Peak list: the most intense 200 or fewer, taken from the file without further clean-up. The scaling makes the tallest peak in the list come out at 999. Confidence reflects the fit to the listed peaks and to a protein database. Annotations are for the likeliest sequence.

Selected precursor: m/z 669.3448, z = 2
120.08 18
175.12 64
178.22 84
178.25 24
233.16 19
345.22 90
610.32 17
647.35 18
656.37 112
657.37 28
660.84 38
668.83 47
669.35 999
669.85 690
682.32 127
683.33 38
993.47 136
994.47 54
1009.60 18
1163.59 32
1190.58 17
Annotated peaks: none
Top candidate: unknown
Precursor neutral mass: 1336.675 Da

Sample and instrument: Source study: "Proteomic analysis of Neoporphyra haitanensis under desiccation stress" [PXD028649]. Species sampled: Pyropia haitanensis. Experimental condition: material: thalli; treatment: desiccation to 5% relative water content. The sample was digested using trypsin. How were the spectra acquired? On Orbitrap Fusion Lumos, using HCD.